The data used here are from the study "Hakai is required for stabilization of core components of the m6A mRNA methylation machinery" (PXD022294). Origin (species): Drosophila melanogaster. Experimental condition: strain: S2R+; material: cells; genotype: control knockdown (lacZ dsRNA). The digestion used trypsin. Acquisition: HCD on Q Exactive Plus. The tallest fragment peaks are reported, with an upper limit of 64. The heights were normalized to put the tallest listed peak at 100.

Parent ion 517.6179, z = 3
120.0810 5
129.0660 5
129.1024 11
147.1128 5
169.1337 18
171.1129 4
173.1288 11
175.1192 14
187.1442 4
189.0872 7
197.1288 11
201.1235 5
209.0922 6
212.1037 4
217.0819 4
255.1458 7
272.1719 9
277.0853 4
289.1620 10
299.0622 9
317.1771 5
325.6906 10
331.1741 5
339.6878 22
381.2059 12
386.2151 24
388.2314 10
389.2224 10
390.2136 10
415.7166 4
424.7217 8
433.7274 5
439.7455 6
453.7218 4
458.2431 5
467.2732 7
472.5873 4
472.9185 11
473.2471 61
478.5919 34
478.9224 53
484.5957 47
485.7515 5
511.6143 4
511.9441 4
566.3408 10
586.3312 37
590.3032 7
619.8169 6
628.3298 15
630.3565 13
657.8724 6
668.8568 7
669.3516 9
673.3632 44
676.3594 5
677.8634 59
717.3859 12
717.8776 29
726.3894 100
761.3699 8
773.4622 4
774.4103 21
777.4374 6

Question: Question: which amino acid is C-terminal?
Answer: R (arginine).

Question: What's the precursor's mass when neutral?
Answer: 1549.832 Da, which is the difference m/z − 1.00728 multiplied by 3.

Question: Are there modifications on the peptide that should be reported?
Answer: Modifications to report: none.

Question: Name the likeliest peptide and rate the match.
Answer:
1. VPVRNPNTSLSNPR | 99%

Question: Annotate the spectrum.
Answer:
175.1192,y1 +R
272.1719,y2 +P
386.2151,y3 +N
473.2471,y4 +S
586.3312,y5 +L
673.3632,y6 +S
774.4103,y7 +T
628.3298,y11^2
677.8634,y12^2 +V
726.3894,y13^2 +P
484.5957,y13^3
197.1288,b2 +VP
566.3408,b5 +VRN
777.4374,b7 +PN
389.2224,b7^2
439.7455,b8^2 +T
255.1458,y2-NH3
619.8169,y11-NH3^2
668.8568,y12-H2O^2
669.3516,y12-NH3^2
717.3859,y13-H2O^2
717.8776,y13-NH3^2
169.1337,a2
511.6143,precursor-H2O^3
511.9441,precursor-NH3^3
173.1288,internal SL-CO
189.0872,internal TS
201.1235,internal SL
212.1037,internal NP
467.2732,internal PVRN